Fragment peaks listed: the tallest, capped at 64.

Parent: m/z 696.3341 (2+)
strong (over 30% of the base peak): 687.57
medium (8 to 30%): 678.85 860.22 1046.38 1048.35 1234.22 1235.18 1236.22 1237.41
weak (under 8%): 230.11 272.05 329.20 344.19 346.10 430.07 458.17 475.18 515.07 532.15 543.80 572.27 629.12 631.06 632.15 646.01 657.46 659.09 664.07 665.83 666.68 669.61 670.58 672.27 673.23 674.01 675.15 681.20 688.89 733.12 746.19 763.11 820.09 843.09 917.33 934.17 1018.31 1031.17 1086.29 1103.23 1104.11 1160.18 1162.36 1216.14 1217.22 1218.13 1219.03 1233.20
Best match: (tmt)-NNNSSNWGGGR
Assignment confidence: very high, 99%
Formula: C53[13C]4H87N20[15N]O20
Error: -0.3 ppm
Organism: Mus musculus
Observed mass: 1390.654 Da
Order not shown by the fragments: none
Fragment assignments:
346.10  y_4+
532.15  y_5+
733.12  y_7+
820.09  y_8+
934.17  y_9+
1048.35  y_10+
344.19  b_1+
458.17  b_2+
572.27  b_3+
659.09  b_4+
746.19  b_5+
860.22  b_6+
1046.38  b_7+
1103.23  b_8+
1160.18  b_9+
1217.22  b_10+
515.07  y_5-NH3+
629.12  y_6-NH3+
1018.31  a_7+
687.57  parent-H2O++
1104.11  b_8+ 13C
1218.13  b_10+ 13C

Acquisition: The sample comes from Mus musculus. Proteolytic enzyme: trypsin. The fragments were produced by CID. MS2 resolution: low (0.5 m/z tolerance).